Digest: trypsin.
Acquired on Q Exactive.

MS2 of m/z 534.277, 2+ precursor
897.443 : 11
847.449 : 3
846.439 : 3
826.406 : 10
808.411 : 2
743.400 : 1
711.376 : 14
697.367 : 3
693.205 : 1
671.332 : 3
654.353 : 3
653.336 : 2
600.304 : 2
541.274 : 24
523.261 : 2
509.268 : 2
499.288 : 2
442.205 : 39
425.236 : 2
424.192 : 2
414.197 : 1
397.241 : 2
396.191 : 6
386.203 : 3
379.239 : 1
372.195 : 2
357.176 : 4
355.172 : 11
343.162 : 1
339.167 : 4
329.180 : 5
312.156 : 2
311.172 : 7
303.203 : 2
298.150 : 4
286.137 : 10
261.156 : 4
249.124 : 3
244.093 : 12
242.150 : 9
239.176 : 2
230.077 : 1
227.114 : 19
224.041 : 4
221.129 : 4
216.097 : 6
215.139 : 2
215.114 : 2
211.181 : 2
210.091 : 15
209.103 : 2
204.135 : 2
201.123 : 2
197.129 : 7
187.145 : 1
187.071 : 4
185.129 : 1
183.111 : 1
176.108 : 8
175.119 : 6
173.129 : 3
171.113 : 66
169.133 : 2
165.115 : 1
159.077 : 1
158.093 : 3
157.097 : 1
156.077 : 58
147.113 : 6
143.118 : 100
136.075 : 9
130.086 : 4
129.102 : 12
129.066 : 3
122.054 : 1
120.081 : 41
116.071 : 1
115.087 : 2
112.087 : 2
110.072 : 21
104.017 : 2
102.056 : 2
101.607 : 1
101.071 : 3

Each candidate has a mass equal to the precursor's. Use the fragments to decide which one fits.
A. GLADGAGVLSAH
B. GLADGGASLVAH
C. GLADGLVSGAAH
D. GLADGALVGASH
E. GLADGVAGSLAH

C - GLADGLVSGAAH. Match counts for b and y ions: 10 for A, 10 for B, 14 for C, 9 for D and 10 for E.

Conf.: confident
Peak annotations:
| m/z | ion |
|---|---|
| 101.071 | int(GA-CO) |
| 110.072 | immonium H |
| 129.066 | int(GA) |
| 143.118 | a2 |
| 156.077 | y1 |
| 159.077 | int(AD-CO) |
| 171.113 | b2 |
| 185.129 | int(LA) |
| 187.071 | int(AD) |
| 209.103 | y2-H2O |
| 216.097 | int(SGA) |
| 227.114 | y2 |
| 242.150 | b3 |
| 244.093 | int(ADG) |
| 298.150 | y3 |
| 329.180 | a4 |
| 339.167 | b4-H2O |
| 355.172 | y4 |
| 357.176 | b4 |
| 386.203 | a5 |
| 396.191 | b5-H2O |
| 414.197 | b5 |
| 424.192 | y5-H2O |
| 442.205 | y5 |
| 509.268 | b6-H2O |
| 523.261 | y6-H2O |
| 541.274 | y6 |
| 654.353 | y7 |
| 711.376 | y8 |
| 826.406 | y9 |
| 897.443 | y10 |